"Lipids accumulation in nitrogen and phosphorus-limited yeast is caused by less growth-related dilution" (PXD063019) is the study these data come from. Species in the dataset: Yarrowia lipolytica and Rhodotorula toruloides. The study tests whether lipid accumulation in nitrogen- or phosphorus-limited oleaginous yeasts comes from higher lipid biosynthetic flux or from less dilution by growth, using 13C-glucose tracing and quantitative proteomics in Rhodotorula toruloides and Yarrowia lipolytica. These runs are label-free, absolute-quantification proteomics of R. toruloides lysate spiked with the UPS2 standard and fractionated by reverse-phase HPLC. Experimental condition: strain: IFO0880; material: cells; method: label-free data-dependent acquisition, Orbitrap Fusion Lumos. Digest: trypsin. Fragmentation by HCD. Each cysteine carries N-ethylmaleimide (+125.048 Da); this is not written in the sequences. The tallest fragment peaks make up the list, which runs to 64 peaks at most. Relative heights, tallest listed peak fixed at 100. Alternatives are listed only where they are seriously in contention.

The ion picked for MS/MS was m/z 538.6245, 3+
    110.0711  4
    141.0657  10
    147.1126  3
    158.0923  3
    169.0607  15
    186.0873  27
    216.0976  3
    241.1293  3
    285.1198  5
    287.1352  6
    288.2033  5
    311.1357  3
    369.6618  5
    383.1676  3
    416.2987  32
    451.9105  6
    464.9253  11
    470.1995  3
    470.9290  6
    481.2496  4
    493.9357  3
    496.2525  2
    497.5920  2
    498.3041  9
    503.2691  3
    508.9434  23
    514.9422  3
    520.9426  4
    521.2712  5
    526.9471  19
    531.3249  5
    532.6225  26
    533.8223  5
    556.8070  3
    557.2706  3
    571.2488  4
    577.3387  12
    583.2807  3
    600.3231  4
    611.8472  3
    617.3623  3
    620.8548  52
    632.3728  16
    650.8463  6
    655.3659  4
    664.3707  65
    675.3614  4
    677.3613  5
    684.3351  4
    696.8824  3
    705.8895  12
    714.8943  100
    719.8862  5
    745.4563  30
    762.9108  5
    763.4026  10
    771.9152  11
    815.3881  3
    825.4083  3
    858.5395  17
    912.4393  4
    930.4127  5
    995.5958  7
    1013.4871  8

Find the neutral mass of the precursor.
1612.852 Da, from (m/z − 1.00728) × 3.

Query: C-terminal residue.
K, that is, lysine.

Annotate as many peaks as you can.
y1 at 147.1126, y3 at 416.2987, y4 at 531.3249, y5 at 632.3728, y6 at 745.4563, y7 at 858.5395, y8 at 995.5958, y8^2 at 498.3041, y9^2 at 533.8223, y10^2 at 577.3387, y11^2 at 620.8548, y12^2 at 664.3707, y13^2 at 714.8943, y14^2 at 771.9152, y14^3 at 514.9422, b2 at 186.0873, b3 at 287.1352, y11-H2O^2 at 611.8472, y12-H2O^2 at 655.3659, y13-H2O^2 at 705.8895, y14-H2O^2 at 762.9108, y14-NH3^2 at 763.4026, b2-NH3 at 169.0607, b8-H2O^2 at 369.6618, a2 at 158.0923, precursor-H2O^3 at 532.6225, internal NT at 216.0976, internal SSAH at 383.1676, imm H at 110.0711

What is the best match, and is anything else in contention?
ANTSSSAHILTDLRK
How sure: almost certain, 99%